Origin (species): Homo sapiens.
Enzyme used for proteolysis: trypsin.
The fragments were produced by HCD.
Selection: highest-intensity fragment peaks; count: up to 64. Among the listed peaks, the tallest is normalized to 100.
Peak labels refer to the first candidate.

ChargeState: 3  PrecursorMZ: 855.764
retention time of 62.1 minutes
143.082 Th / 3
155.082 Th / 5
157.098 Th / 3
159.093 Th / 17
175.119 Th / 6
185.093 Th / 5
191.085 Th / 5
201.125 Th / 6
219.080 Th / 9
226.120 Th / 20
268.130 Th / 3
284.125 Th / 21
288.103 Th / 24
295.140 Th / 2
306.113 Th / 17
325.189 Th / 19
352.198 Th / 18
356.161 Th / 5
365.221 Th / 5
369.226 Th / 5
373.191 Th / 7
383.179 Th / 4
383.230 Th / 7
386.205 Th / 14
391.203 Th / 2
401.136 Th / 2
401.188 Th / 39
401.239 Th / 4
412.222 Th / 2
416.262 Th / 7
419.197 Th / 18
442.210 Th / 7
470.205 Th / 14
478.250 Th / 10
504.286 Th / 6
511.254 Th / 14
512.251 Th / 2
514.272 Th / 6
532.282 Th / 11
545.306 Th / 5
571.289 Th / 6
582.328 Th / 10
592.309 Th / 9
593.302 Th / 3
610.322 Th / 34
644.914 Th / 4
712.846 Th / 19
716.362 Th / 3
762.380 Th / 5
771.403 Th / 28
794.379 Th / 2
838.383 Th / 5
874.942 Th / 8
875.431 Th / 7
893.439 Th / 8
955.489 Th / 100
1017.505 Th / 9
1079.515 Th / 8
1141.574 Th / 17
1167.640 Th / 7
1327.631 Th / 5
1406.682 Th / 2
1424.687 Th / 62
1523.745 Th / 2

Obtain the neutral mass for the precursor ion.
2564.270 Da, from (m/z − 1.00728) × 3.

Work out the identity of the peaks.
y1 +R = 175.119, y4 +LGA = 416.262, y5 +E = 545.306, y7 +PE = 771.403, y7^2 = 386.205, y9 +PS = 955.489, y9^2 = 478.250, y10^2 +W = 571.289, y12 +GE = 1327.631, y13^2 +P = 712.846, y14 +V = 1523.745, y14^2 = 762.380, y16^2 +PQ = 874.942, y19^2 +PTS = 1017.505, b2 +SM = 219.080, b3 +S = 306.113, b4 +L = 419.197, b5 +I = 532.282, b3-H2O = 288.103, b4-H2O = 401.188, b5-H2O = 514.272, a2 = 191.085, a4 = 391.203, a5 = 504.286, internal PG = 155.082, internal SP-CO = 157.098, internal SP = 185.093, internal SL = 201.125, internal PQ = 226.120, internal PGE = 284.125, internal PQV = 325.189, internal SPQV = 412.222, internal PGEW = 470.205, internal PTSPQ = 511.254, internal PTSPQV = 610.322, imm(W) = 159.093

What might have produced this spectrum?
{"SMSLIPTSPQVPGEWPSPEELGAR": 0.99}